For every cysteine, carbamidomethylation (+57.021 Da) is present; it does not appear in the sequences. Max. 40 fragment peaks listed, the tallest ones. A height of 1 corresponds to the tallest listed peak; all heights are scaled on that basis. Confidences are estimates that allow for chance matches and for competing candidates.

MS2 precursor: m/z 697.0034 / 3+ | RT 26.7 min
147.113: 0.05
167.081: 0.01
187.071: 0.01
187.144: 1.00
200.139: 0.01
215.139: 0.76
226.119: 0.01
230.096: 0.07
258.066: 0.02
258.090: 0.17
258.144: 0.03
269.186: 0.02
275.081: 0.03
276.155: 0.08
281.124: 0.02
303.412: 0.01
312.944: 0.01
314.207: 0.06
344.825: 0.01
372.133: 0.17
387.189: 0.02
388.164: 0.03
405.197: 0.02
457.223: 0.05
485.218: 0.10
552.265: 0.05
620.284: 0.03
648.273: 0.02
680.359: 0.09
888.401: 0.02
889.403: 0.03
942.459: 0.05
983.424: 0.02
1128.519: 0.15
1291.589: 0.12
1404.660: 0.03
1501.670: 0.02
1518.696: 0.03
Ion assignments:
mz,ion
147.11,y1
276.16,y2
405.20,y3
552.27,y4
680.36,y5
942.46,y7
1128.52,y9
1291.59,y10
1404.66,y11
1518.70,y12
888.40,y14^2+
215.14,b2
314.21,b3
258.14,y2-18
387.19,y3-18
1501.67,y12-17
187.14,a2
187.07,int(GE)
230.10,int(PC-28)
258.09,int(PC)
275.08,int(CN)
372.13,int(PCN)
388.16,int(CNL)
485.22,int(PCNL)
Assignment: TLVPCNLYGEFDKFEEK, 99%
Modifications: only the fixed ones; Chemical formula: C95H141N21O30S; Precursor mass error: +0.5 ppm; Explained intensity: 92%; Stretches of unproven order: T1-L2, P4-C5, G9-E10, F11-D12

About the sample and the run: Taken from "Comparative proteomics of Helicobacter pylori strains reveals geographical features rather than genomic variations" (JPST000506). Proteolysis was carried out with trypsin.